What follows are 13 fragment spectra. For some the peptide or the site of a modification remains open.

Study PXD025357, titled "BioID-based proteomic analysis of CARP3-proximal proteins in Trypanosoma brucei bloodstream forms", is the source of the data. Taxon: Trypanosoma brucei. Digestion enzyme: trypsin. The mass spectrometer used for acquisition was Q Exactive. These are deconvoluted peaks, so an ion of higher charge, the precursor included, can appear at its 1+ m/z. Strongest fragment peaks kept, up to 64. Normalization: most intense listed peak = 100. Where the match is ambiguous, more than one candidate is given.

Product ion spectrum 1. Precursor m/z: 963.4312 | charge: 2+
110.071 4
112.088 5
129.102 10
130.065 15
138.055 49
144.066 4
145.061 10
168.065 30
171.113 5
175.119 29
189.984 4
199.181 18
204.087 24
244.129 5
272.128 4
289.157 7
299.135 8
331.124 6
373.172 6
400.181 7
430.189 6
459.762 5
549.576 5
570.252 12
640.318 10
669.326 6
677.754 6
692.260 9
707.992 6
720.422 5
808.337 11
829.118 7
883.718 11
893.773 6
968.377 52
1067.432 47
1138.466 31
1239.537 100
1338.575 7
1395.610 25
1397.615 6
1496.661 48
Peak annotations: y11 (1239.537); y8 (968.377); y14 (1496.661); y9 (1067.432); y10 (1138.466); y1 (175.119); y13 (1395.610); b7-H2O (570.252); y7 (808.337); y12 (1338.575); N[+0.9840]GVT internal (373.172); b5 (430.189); b8-H2O (669.326); b4 (331.124); AV internal (171.113); imm. R-NH3 (112.088)
Plausible peptides:
* SAN[+0.9840]GVTGVTAVC[+57.0215]TDNSSER, 90%
Protein's organism: Trypanosoma brucei
Stretches of unproven order: S1-G4, T13-E18

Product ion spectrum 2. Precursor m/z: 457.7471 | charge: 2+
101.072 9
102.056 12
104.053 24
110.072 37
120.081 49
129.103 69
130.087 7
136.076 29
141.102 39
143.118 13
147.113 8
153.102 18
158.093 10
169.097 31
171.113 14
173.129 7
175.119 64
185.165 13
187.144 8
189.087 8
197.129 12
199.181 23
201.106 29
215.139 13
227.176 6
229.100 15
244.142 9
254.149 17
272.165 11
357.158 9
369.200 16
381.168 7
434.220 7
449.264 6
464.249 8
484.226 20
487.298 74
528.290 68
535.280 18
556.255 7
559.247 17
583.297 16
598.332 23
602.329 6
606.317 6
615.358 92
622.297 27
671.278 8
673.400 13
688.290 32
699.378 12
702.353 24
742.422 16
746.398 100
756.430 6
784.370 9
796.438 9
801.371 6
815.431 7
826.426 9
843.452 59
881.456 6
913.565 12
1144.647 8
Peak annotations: y7 (746.398); y6 (615.358); y5 (487.298); y1 (175.119); y8 (843.452); a2 (141.102); b2 (169.097); imm. M (104.053); y6-NH3 (598.332); y1-NH3 (158.093); y8-NH3 (826.426); imm. Q (101.072); PMQ internal (357.158); b6 (556.255)
Plausible peptides:
* APMQGAALR, 99%
Protein's organism: Trypanosoma brucei
Stretches of unproven order: G5-A6, A7-L8

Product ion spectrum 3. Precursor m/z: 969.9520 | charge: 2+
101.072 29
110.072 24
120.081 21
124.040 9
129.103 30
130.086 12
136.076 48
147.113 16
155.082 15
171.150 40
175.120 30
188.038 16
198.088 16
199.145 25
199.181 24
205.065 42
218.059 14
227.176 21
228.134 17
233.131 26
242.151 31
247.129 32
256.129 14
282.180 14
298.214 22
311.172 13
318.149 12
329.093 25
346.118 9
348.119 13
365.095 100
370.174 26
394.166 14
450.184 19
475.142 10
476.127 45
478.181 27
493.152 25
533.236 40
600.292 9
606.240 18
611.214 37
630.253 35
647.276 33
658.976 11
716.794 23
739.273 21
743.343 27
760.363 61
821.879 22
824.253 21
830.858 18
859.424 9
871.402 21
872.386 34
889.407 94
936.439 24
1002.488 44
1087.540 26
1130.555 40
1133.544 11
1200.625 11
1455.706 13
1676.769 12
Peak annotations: imm. Y (136.076); a2 (171.150); y5 (611.214); y2 (247.129); imm. Q (101.072); b10 (1087.540); b2 (199.145); y6 (739.273); y3 (394.166); b11 (1200.625)
Plausible peptides:
* VVPGTNYNLEIQC[+57.0215]GM[+15.9949]ID, 75%

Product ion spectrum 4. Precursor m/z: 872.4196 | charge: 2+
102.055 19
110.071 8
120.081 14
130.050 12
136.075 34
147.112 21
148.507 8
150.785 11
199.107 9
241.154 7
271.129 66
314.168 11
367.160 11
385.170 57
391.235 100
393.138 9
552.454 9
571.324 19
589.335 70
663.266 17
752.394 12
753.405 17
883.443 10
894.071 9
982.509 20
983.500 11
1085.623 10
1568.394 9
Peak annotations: y3 (391.235); y5 (589.335); b2 (271.129); b3 (385.170); imm. Y (136.075); y1 (147.112); y8 (982.509); y5-H2O (571.324); imm. E (102.055); b5 (663.266); imm. F (120.081); y6 (752.394); b3-H2O (367.160); y7 (883.443); NYD internal (393.138); PT internal (199.107)
Plausible peptides:
* [+27.9949]-LENYDVVMYPTPFK, 90%
Protein's organism: Trypanosoma brucei
Stretches of unproven order: L1-E2, Y4-D5, P10-T11, P12-F13

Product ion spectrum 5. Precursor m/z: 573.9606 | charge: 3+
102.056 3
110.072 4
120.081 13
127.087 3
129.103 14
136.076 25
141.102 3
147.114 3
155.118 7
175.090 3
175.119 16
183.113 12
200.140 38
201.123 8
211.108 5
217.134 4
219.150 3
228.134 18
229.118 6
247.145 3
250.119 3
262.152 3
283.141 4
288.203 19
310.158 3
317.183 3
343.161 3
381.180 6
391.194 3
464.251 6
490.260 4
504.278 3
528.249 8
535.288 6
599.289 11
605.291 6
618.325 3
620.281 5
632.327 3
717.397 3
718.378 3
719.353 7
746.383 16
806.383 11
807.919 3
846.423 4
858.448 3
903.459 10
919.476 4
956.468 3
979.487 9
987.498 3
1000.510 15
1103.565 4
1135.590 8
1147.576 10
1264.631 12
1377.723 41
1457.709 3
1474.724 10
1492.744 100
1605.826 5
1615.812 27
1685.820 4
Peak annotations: y12 (1492.744); y11 (1377.723); a2 (200.140); imm. Y (136.076); b2 (228.134); y1 (175.119); y10 (1264.631); y12-H2O (1474.724); y8 (979.487); LD-CO internal (201.123); y9 (1135.590); LD internal (229.118); y13 (1605.826); b2-NH3 (211.108); imm. E (102.056); y6(2+) (391.194); b3 (343.161); y5 (618.325)
Plausible peptides:
* NLDIERPTYTNLN[+0.9840]R, 60%
* NLDIERPTYTN[+0.9840]LNR, 35%
These differ only in where the modification sits.
Protein's organism: Trypanosoma brucei

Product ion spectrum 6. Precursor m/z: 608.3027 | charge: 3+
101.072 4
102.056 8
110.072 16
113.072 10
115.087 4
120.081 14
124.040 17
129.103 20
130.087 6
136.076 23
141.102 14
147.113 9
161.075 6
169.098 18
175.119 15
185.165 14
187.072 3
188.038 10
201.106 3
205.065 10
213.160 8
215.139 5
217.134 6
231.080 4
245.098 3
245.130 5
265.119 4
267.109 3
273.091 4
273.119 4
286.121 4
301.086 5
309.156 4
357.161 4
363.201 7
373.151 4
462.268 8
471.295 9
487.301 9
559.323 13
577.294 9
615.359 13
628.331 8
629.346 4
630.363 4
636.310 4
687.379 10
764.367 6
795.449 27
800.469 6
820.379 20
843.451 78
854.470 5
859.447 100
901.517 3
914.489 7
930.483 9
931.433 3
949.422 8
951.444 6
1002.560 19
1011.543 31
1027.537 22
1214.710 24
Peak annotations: y8 (820.379); y1 (175.119); imm. F (120.081); y5 (577.294); b6 (628.331); imm. E (102.056); y9 (949.422); y4 (462.268); y3 (363.201)
Plausible peptides:
* DKALAEPFEGGEDVSTR picked at isotope +2, 85%
Protein's organism: Trypanosoma brucei
Stretches of unproven order: D1-E6, P7-F8, G10-E12, S15-T16

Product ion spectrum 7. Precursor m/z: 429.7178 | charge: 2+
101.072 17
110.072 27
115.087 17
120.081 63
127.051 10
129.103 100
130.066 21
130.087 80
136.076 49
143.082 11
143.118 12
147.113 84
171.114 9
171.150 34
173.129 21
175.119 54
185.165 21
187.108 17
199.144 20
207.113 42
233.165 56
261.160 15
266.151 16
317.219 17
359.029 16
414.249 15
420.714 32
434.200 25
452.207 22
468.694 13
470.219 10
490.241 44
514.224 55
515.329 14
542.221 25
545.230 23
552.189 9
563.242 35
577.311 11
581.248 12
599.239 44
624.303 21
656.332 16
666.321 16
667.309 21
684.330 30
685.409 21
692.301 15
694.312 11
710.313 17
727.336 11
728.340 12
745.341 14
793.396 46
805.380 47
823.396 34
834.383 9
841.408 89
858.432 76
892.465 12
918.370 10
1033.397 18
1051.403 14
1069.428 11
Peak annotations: y1-H2O (129.103); y1 (147.113); y1-NH3 (130.087); precursor (858.432); imm. F (120.081); a2 (233.165); a4 (514.224); b5 (599.239); precursor-H2O(2+) (420.714); b4 (542.221); y4-H2O (452.207); y3 (317.219); imm. Q (101.072); b2 (261.160); y6 (745.341); y5-NH3 (581.248); y6-H2O (727.336); b6-H2O (694.312); y4 (470.219)
Plausible peptides:
* LFQEGLK plus an aluminium ion in place of three protons (+23.958 Da), site not determined, 90%
Protein's organism: Trypanosoma brucei

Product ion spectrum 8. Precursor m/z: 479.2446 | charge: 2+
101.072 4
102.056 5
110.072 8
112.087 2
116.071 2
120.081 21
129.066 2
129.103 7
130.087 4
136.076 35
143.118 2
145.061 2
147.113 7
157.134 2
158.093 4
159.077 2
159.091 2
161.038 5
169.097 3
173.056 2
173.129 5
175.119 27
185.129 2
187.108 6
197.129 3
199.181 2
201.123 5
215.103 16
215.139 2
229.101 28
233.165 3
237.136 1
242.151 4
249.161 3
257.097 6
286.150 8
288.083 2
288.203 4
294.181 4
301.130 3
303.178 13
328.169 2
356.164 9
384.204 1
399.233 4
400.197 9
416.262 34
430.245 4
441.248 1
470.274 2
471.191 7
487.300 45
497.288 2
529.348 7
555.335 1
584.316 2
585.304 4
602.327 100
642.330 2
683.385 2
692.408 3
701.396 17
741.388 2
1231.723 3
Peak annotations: y5 (602.327); y4 (487.300); y3 (416.262); a2 (229.101); y1 (175.119); y6 (701.396); VD internal (215.103); y2 (303.178); b3 (356.164); y2-NH3 (286.150); b4 (471.191); VD-CO internal (187.108); b2 (257.097); y1-NH3 (158.093); y3-NH3 (399.233); y5-NH3 (585.304); imm. Q (101.072); LQ internal (242.151); imm. R-NH3 (112.087); y4-NH3 (470.274); AL internal (185.129); y5-H2O (584.316); y6-H2O (683.385); AL-CO internal (157.134); a3 (328.169)
Plausible peptides:
* C[+39.9949]IVDALQR, 75%

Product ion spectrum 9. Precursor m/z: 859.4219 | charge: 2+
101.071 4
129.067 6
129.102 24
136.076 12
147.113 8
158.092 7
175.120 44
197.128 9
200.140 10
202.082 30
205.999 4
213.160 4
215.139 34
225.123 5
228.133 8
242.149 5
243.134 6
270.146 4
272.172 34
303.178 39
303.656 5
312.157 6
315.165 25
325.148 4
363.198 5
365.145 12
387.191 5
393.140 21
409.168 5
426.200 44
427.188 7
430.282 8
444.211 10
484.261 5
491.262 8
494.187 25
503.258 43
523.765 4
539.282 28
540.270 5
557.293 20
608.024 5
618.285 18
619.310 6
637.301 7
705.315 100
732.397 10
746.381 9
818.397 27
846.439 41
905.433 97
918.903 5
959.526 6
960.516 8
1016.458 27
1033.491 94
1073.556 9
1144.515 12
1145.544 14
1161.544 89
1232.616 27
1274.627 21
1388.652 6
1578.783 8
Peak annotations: y6 (705.315); y8 (905.433); y9 (1033.491); y10 (1161.544); b4-H2O (426.200); y1 (175.120); y4 (503.258); y2 (303.178); a2 (215.139); SN internal (202.082); b5-H2O (539.282); y9-NH3 (1016.458); y7 (818.397); ISN internal (315.165); y11 (1274.627); b5 (557.293); y5 (618.285); y10-NH3 (1144.515); NL-CO internal (200.140); b4 (444.211); NL internal (228.133); b4-NH3 (427.188); y1-NH3 (158.092); b3-H2O (312.157); b2 (243.134); b2-H2O (225.123); LQ internal (242.149); b5-NH3 (540.270); imm. Q (101.071)
Plausible peptides:
* Q[+0.9840]ISNLQQSISDAEQR, 65%
* QISN[+0.9840]LQQSISDAEQR, 35%
These differ only in where the modification sits.
Protein's organism: Homo sapiens

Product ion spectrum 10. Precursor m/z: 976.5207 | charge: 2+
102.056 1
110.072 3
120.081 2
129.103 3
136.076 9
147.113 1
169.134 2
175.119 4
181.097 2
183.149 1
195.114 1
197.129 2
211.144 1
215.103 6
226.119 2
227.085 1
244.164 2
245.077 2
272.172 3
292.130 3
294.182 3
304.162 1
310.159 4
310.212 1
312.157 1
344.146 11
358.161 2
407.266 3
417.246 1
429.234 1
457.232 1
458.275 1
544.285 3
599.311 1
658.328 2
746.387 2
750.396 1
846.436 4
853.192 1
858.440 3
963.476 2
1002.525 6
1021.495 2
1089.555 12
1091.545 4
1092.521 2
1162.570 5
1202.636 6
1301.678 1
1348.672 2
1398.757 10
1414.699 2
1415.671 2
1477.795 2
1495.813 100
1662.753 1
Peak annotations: none
Plausible peptides: none found

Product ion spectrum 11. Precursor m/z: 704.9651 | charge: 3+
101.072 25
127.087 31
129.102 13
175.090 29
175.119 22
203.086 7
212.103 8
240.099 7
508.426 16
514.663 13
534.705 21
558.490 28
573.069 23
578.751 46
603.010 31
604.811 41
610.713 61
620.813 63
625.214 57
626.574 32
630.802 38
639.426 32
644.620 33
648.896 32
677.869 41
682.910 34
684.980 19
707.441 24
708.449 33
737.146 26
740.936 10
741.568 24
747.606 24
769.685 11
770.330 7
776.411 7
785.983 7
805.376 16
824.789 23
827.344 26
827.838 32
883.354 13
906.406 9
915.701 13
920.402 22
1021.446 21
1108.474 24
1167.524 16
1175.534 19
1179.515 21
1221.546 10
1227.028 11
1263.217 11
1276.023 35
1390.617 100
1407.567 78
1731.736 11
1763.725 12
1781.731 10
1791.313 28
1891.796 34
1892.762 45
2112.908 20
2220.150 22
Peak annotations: y17-NH3 (1892.762); y17-H2O (1891.796); a2 (175.090); y15(2+) (827.344); imm. Q (101.072); y1 (175.119); y9 (1021.446); y16-H2O (1763.725); y11 (1221.546); y16 (1781.731); b2 (203.086)
Plausible peptides:
* AMQQDTTDAEDGKDTQSDR picked at isotope +1, 75%

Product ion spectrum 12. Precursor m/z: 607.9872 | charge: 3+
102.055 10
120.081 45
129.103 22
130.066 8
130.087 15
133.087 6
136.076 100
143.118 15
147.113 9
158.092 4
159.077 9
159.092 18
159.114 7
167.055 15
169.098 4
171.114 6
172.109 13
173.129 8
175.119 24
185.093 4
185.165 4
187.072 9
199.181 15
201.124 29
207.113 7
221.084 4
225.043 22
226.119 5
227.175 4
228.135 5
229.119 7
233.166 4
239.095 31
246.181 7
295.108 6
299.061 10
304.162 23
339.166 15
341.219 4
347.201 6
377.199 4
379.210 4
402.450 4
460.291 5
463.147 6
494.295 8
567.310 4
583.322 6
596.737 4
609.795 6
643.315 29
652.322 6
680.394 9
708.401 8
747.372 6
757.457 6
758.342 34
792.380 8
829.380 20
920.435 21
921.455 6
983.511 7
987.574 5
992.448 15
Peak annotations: imm. Y (136.076); imm. F (120.081); y6 (758.342); y5 (643.315); y1 (175.119); y7 (829.380); y8 (992.448); b2-H2O (185.093); y3 (379.210); y1-NH3 (158.092)
Plausible peptides:
* TTTSVLILYADTYFGR picked at isotope +1, 90%
Protein's organism: Trypanosoma brucei
Stretches of unproven order: T1-L8, T12-Y13, F14-G15

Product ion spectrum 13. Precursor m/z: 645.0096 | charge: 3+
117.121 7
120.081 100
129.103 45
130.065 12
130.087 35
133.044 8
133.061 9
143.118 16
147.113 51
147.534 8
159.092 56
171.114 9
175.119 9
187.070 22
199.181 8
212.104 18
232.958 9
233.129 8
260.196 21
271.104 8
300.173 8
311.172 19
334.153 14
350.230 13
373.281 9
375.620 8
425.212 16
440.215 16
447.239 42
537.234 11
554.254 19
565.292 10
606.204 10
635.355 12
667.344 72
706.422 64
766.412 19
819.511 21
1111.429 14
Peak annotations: imm. F (120.081); b6 (667.344); y5 (706.422); imm. W (159.092); y1 (147.113); y1-H2O (129.103); LFW internal (447.239); y1-NH3 (130.087); AD internal (187.070); y2 (260.196); y6 (819.511); PNV internal (311.172); b5 (554.254); b7 (766.412); b2 (212.104); b4 (425.212); PNVE internal (440.215); VA-CO internal (143.118); FW internal (334.153); b5-NH3 (537.234); y3 (373.281); VA internal (171.114); imm. C(cam) (133.044)
Plausible peptides:
* NPNVELVADC[+57.0215]LFWLIK picked at isotope +2, 99%
Protein's organism: Trypanosoma brucei
Stretches of unproven order: N1-P2, N3-V4, A8-C10, F12-W13